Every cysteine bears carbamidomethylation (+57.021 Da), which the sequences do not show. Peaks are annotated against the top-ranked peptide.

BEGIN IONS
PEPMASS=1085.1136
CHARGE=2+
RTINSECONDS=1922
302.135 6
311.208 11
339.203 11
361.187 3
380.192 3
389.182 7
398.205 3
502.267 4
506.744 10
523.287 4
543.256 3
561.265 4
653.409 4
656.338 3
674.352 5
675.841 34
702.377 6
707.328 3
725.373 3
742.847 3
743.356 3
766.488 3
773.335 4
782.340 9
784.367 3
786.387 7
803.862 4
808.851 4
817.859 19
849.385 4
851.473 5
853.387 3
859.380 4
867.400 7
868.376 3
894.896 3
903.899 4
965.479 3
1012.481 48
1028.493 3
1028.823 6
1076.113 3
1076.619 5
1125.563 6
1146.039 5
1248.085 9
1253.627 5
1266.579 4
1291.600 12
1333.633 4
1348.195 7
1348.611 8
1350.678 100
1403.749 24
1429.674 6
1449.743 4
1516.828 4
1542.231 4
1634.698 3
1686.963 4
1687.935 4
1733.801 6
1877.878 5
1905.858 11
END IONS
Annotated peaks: 851.473 is y9, 1403.749 is y12, 702.377 is y12^2+, 1516.828 is y13, 1686.963 is y15, 653.409 is b7, 766.488 is b8, 523.287 is b6-17, 1076.113 is p-18^2+, 1076.619 is p-17^2+
Match: QLAGLGLLPK(+226.08)TPAPATAPAR (confidence 30%); or anything else (confidence 70%)

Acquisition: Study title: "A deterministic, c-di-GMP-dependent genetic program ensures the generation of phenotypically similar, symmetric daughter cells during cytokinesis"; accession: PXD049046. Species: Myxococcus xanthus. Sample details: material: cells; treatment: biotin 100 µM and cephalexin 35 µg/ml; time: 4 h; medium: 1% CTT liquid medium; extract: streptavidin enrichment of biotinylated proteins, on-bead tryptic digest. The sample was digested using trypsin. The peptide ions were fragmented by HCD; the mass spectrometer was Orbitrap Exploris 480.